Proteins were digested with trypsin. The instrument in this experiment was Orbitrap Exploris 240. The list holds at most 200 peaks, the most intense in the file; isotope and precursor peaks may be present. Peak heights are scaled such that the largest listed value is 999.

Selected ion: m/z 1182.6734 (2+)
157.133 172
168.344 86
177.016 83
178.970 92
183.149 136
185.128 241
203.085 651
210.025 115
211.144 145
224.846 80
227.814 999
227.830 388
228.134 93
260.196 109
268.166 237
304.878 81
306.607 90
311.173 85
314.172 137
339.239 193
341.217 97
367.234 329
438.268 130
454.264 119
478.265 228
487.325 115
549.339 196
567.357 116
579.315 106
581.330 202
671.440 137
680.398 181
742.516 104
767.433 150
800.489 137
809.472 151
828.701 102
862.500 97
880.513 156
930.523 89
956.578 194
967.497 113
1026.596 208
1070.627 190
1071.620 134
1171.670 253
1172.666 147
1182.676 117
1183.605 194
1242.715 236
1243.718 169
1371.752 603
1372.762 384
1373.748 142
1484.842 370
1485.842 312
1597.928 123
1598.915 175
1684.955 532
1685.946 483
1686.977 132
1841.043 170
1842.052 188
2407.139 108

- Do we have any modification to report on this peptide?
  Modifications to report: none.

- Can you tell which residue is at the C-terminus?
  That is lysine (K).

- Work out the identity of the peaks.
  y2 (260.196) | y4 (487.325) | y6 (671.440) | y7 (800.489) | y9 (956.578) | y10 (1070.627) | y11 (1171.670) | y12 (1242.715) | y13 (1371.752) | y14 (1484.842) | y15 (1597.928) | y16 (1684.955) | y18 (1841.043) | b2 (185.128) | b3 (314.172) | b6 (581.330) | b7 (680.398) | b8 (767.433) | b9 (880.513) | b9-H2O (862.500) | a2 (157.133) | prec^2+ (1182.676) | int PL-CO (183.149) | int PL (211.144) | int LN (228.134) | int PLG (268.166) | int LNI (341.217) | int PLGV (367.234) | int PLGVS (454.264) | y11 M+1 (1172.666) | y12 M+1 (1243.718) | y13 M+1 (1372.762) | y14 M+1 (1485.842) | y16 M+1 (1685.946) | y18 M+1 (1842.052)

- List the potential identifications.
  ALEPLGVSLIEATNGVEALNIIK (confidence 0.99)

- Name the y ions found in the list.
  y2, y4, y6, y7, y9, y10, y11, y12, y13, y14, y15, y16 and y18.

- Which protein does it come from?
  histidine kinase (GFG18_07540, A0A6C7WWQ0), residues 665 to 687 (other genes whose proteins hold it: 16).

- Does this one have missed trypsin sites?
  Missed cleavages: none.

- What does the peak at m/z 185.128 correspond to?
  m/z 185.128 corresponds to b2, i.e. the first 2 residues (AL), charge 1+.